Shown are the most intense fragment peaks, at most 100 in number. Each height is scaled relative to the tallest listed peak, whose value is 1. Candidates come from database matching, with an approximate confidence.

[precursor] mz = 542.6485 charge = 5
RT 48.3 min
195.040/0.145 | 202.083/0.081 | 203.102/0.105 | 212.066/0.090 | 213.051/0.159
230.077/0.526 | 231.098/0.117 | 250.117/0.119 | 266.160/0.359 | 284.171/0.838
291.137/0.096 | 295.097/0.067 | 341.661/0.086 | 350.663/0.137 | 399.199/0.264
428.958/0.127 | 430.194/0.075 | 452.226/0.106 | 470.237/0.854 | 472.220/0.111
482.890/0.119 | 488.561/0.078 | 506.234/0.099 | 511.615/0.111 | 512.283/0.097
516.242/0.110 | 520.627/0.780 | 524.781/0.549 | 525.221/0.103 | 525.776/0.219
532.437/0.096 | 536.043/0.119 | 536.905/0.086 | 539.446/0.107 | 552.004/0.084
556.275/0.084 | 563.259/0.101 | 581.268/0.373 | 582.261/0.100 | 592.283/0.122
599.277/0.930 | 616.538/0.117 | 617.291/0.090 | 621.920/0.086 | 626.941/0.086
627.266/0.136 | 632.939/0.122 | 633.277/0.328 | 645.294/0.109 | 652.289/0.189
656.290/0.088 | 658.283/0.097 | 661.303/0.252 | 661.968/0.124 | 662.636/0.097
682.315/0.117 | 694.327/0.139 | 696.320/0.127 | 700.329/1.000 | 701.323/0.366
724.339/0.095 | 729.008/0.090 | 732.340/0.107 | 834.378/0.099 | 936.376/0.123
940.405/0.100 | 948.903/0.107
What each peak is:
284.171 → y2 +HK
399.199 → y3 +D
470.237 → y4 +A
599.277 → y5 +E
700.329 → y6 +T
350.663 → y6 2+
694.327 → y12 2+
506.234 → y13 3+ +E
230.077 → b2 +DN
936.376 → b8
948.903 → b16 2+
632.939 → b16 3+
266.160 → y2-H2O
452.226 → y4-H2O
581.268 → y5-H2O
582.261 → y5-NH3
291.137 → y5-H2O 2+
682.315 → y6-H2O
341.661 → y6-H2O 2+
212.066 → b2-H2O
213.051 → b2-NH3
940.405 → b16-NH3 2+
202.083 → a2
203.102 → int. ET-CO
231.098 → int. ET
430.194 → int. AKDD
First choice: DNNYAKDDEKETKETDITEADHK
Match confidence: 0.90
Other possibilities: nothing close
Mods: none; Elemental formula: C111H173N31O48; Precursor mass error: +0.4 ppm; Intensity explained: 53%; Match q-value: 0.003; Measured neutral mass: 2708.206 Da; Order taken from the database: D1-N2, N3-D8, E9-K10, T12-D16, H22-K23

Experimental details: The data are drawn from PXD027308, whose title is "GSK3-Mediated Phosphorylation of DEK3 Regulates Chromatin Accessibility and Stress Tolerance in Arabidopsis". In terms of species, the sample is from Arabidopsis thaliana. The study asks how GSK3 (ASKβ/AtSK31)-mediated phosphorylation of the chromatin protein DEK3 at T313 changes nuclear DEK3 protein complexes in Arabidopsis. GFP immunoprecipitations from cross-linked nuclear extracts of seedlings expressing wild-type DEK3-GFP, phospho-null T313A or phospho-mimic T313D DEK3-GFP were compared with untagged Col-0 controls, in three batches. Conditions of this sample: material: seedling nuclei; time: 10 days old; genotype: DEK3 T313D-GFP (phospho-mimic); treatment: GFP immunoprecipitation; extract: anti-GFP pull-down of cross-linked nuclear extract. Protease for the digest: trypsin. Setup: Q Exactive, HCD.